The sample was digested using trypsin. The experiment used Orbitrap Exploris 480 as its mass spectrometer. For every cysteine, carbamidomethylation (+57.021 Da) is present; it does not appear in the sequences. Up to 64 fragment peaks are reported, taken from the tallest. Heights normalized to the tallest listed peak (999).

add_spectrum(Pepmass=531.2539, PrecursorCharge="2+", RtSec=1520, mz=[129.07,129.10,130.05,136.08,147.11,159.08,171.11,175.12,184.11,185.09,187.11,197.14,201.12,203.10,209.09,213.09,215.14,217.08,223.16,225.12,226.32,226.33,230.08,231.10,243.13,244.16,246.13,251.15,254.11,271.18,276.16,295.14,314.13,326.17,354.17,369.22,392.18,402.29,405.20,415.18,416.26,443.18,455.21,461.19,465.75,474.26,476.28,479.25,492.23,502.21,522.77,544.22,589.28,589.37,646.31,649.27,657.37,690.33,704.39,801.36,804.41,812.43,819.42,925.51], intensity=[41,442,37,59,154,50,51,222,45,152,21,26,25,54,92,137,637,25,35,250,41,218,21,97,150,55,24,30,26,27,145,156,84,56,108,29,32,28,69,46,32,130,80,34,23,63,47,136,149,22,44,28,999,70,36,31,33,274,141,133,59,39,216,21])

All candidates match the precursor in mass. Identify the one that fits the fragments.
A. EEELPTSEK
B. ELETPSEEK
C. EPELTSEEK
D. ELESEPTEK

B, sequence ELETPSEEK. b and y ions matched in the spectrum: 2 for A, 8 for B, 4 for C and 5 for D.

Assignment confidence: 0.99
Fragment ions: 147.11 -> y1, 276.16 -> y2, 405.20 -> y3, 492.23 -> y4, 589.28 -> y5, 295.14 -> y5++, 690.33 -> y6, 243.13 -> b2, 129.10 -> y1-H2O, 801.36 -> y7-H2O, 225.12 -> b2-H2O, 354.17 -> b3-H2O, 455.21 -> b4-H2O, 215.14 -> a2, 185.09 -> int(PS), 203.10 -> int(ET-CO), 213.09 -> int(ET-H2O), 217.08 -> int(SE), 231.10 -> int(ET), 314.13 -> int(PSE), 415.18 -> int(ETPS), 443.18 -> int(PSEE)
Likely also present: NKDDLTLSR, 2+, precursor 531.28. Ions: 175.12 -> y1, 476.28 -> y4, 589.37 -> y5, 704.39 -> y6, 819.42 -> y7